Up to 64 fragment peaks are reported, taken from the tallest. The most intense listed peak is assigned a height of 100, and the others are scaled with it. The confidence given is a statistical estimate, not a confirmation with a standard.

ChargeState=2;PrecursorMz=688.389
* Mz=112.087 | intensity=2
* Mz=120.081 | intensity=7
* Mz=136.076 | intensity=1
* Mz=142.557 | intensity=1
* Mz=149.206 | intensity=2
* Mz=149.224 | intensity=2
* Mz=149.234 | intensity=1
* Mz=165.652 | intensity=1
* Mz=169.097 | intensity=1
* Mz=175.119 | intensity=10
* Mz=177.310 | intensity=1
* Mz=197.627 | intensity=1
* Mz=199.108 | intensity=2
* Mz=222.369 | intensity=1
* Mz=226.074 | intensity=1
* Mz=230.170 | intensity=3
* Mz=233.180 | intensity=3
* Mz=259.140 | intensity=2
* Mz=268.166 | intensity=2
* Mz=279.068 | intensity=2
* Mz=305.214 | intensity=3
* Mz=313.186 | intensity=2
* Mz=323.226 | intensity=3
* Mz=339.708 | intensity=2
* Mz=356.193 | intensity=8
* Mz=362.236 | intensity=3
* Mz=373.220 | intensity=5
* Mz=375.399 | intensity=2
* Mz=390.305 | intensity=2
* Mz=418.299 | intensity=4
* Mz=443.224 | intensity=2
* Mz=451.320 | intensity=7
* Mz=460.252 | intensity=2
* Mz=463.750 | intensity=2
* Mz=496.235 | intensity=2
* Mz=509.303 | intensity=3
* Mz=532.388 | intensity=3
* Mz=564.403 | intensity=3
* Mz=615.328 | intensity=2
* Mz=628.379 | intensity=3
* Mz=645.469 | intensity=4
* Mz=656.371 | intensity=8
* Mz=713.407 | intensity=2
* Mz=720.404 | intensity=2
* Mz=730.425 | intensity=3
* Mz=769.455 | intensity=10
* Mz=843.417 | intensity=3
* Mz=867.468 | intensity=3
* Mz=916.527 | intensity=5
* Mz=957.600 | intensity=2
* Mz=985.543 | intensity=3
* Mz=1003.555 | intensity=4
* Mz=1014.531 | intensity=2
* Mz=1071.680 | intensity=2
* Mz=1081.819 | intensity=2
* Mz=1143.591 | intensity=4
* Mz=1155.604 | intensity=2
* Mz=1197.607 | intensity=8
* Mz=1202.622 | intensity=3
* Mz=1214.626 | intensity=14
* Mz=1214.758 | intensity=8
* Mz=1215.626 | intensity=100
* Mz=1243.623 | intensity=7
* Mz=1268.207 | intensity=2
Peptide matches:
  (+304.21)-GFFLFSPTR - very strong, 99%
Molecular formula: C61[13C]7H99N13[15N]2O15
Calculated mass: 1374.7621 Da
Intensity explained: 27%
Bonds covered: 7 of 8
Protein match: Cytochrome P450 4A14 (Cyp4a14, O35728)
Protein positions: 2-10
Organism: Mus musculus
Stretches of unproven order: P7-T8
Assigned peaks: [(175.119, "y1"), (373.220, "y3"), (460.252, "y4"), (720.404, "y6"), (867.468, "y7"), (1014.531, "y8"), (362.236, "b1"), (509.303, "b2"), (656.371, "b3"), (769.455, "b4"), (916.527, "b5"), (1003.555, "b6"), (259.140, "y2-NH3"), (356.193, "y3-NH3"), (443.224, "y4-NH3"), (985.543, "b6-H2O"), (628.379, "a3"), (112.087, "imm. R-NH3"), (120.081, "imm. F"), (305.214, "intact tag")]

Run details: Species sampled: Mus musculus. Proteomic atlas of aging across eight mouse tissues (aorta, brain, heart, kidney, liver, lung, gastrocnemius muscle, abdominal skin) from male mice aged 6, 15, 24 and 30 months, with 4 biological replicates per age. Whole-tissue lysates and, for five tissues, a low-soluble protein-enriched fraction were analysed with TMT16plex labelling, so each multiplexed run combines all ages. Experimental condition: strain: C57BL/6J; genotype: wild type; mixed in run: ages 6, 15, 24 and 30 months. Protease used: trypsin. Data were collected on Orbitrap Fusion Lumos.